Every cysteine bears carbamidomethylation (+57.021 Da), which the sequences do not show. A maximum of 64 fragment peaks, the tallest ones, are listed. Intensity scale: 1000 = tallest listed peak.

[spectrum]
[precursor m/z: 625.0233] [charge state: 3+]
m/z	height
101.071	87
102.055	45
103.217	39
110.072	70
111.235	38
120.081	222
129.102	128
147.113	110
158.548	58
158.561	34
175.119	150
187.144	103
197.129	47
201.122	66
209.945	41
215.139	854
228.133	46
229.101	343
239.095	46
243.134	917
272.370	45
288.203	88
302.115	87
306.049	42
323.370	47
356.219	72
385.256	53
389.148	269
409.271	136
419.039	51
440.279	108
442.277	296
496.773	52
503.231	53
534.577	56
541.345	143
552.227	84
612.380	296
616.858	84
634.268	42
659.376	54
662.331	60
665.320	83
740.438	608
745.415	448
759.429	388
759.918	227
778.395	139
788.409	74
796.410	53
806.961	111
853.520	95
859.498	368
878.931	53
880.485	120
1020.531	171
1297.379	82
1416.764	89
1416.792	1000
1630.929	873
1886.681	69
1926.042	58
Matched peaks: {"101.071": "Q immonium", "102.055": "E immonium", "110.072": "H immonium", "175.119": "y1", "215.139": "a2", "228.133": "int. AVG", "243.134": "b2", "288.203": "y2", "356.219": "b3", "385.256": "y3", "442.277": "y4", "541.345": "y5", "612.380": "y6", "616.858": "y11 2+", "740.438": "y7", "759.429": "y14 2+", "806.961": "y15-H2O 2+", "853.520": "y8", "880.485": "y16 2+", "1020.531": "b9", "1416.792": "y13", "1630.929": "y15"}
Candidate: IEITPSHELIQAVGPLR
Probability: 0.99
Modified residues: none
Chemical formula: C84H141N23O25
Mass error: +0.6 ppm
Cleavages seen: 13 of 16
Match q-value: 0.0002
Protein: Nuclear factor of activated T-cells, cytoplasmic 2 (NFATC2, Q13469)
Position in protein: 113-129
Taxon: Homo sapiens
Precursor neutral mass: 1872.048 Da
Order taken from the database: P5-S6, H7-L9

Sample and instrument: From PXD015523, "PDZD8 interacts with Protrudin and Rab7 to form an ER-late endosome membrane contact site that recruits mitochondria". The analysed material came from Homo sapiens. Recorded for this sample: strain: HCT116; material: cells; treatment: DSP crosslinking; extract: immunoprecipitation, on-bead tryptic digest. The proteins underwent trypsin digestion. Data acquired on Q Exactive Plus. These are deconvoluted peaks, so an ion of higher charge, the precursor included, can appear at its 1+ m/z.